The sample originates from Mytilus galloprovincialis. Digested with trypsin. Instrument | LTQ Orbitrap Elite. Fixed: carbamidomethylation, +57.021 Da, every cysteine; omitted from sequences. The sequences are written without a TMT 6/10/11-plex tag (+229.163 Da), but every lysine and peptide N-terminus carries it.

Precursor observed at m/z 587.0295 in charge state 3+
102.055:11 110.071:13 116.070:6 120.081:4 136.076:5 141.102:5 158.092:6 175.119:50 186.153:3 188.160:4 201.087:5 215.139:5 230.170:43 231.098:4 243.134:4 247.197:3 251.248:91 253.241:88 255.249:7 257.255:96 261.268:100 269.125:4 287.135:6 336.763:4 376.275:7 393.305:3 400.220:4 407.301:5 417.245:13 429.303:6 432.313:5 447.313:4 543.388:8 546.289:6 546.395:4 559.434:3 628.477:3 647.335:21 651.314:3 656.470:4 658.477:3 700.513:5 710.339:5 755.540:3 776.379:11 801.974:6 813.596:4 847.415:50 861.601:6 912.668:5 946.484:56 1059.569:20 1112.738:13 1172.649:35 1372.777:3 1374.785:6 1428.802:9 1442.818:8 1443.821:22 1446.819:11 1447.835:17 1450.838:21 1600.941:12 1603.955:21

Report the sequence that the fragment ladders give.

The precursor at m/z 587.0295 with charge 3+ has a neutral mass of 1758.067 Da.

y ladder as read from the C-terminus, with water plus a proton (19.018) as the base:
y1 175.119: +156.101 = R
y3 417.245: +242.126 = a gap that could be E + L/I
y4 546.289: +129.044 = E
y5 647.335: +101.046 = T
y6 776.379: +129.044 = E
y7 847.415: +71.036 = A
y8 946.484: +99.069 = V
y9 1059.569: +113.085 = L/I
y10 1172.649: +113.080 = L/I
MH+ minus the last y ion: 586.42 = K(+229.16) with the terminal +229.16

From a start of one proton (1.007), the b ions read from the N-terminal end:
b2 700.513: +699.506 = a gap that could be K(+229.16) + L/I, after taking off the terminal +229.16
b3 813.596: +113.083 = L/I
b4 912.668: +99.072 = V
b6 1112.738: +200.070 = a gap that could be A + E

What the steps support is KLLVAETE[242.126 Da]R; they leave the rest open. Leu and Ile weigh the same, so both are written L.

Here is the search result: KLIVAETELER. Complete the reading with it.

LE weighs 242.127, for the gap of 242.126.
Whole peptide: calculated 1758.066 Da, measured 1758.067.

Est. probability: 0.99
Matched peaks: [(102.055, "E immonium"), (158.092, "y1-17"), (175.119, "y1"), (230.170, "cleaved tag"), (287.135, "y2-17"), (400.220, "y3-17"), (407.301, "b3^2+"), (417.245, "y3"), (546.289, "y4"), (559.434, "a1"), (647.335, "y5"), (700.513, "b2"), (776.379, "y6"), (813.596, "b3"), (847.415, "y7"), (912.668, "b4"), (946.484, "y8"), (1059.569, "y9"), (1112.738, "b6"), (1172.649, "y10")]